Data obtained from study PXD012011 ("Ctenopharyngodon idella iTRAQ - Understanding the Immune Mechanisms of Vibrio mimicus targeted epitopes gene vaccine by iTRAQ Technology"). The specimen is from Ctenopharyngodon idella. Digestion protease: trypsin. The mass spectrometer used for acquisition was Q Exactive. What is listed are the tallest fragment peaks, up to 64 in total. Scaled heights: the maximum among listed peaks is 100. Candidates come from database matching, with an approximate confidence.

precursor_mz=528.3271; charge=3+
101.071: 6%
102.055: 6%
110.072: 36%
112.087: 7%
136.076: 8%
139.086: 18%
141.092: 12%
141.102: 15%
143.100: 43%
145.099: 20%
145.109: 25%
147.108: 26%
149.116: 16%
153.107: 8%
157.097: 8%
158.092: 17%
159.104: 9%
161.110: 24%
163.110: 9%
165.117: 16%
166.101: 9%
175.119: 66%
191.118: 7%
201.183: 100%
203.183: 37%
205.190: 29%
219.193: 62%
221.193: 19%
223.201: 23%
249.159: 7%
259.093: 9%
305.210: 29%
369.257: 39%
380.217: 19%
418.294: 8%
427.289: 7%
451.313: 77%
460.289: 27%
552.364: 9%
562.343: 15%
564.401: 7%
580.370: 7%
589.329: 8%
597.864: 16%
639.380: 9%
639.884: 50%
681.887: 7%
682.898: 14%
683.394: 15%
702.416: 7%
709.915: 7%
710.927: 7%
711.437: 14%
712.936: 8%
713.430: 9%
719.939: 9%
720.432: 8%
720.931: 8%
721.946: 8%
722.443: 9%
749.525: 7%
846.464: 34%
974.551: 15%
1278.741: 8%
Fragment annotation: Imm-E 102.055 | Imm-R-NH3 112.087 | y1-NH3 158.092 | y1 175.119 | whole tag 305.210 | b1^2 369.257 | y4 460.289 | b5^2 562.343 | y5 589.329 | b6^2 597.864 | b7-H2O^2 639.380 | b7-NH3^2 639.884 | y6 702.416 | y8 846.464 | b7-NH3 1278.741
Match: [iTRAQ8plex]-K[iTRAQ8plex]GSLEATLR
Reliability: confident, 99%
Modifications: an iTRAQ 8-plex tag on the N-terminus and an iTRAQ 8-plex tag on K1 | Calculated mass: 1581.9664 Da | Precursor error: -4.3 ppm | Share of listed intensity explained: 28% | From protein: Keratin (A0A5A4CYN7) | Observed mass: 1581.959 Da | Peptide ends: one end was not made by the enzyme